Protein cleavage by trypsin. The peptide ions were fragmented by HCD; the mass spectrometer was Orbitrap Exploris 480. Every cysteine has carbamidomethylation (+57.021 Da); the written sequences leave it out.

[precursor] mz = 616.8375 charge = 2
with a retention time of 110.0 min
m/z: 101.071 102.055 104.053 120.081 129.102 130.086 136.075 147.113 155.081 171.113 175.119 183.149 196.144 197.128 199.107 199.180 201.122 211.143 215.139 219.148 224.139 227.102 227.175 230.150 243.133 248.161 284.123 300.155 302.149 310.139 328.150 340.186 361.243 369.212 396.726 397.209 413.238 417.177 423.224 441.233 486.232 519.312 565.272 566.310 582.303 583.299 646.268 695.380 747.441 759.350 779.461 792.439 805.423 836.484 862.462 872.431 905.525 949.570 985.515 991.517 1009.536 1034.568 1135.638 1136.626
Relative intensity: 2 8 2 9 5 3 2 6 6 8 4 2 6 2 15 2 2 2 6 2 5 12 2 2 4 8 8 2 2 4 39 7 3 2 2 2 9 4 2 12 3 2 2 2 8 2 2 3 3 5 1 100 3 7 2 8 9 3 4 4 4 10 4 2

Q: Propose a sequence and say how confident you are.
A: TPEIPLPFYR (confidence 99%)

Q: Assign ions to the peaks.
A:
- y1, 175.12
- y4, 582.30
- y5, 695.38
- y6, 792.44
- y6^2+, 396.73
- y7, 905.53
- y8, 1034.57
- y9^2+, 566.31
- b2, 199.11
- b3, 328.15
- b4, 441.23
- y4-17, 565.27
- b3-18, 310.14
- b4-18, 423.22
- a2, 171.11
- a3, 300.16
- a4, 413.24
- int(IP-28), 183.15
- int(IP), 211.14
- int(EI-28), 215.14
- int(PE), 227.10
- int(EI), 243.13
- int(PEI), 340.19
- E immonium, 102.06
- F immonium, 120.08
- Y immonium, 136.08

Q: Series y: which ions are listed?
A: y1, y4, y5, y6, y7, y8 and y9.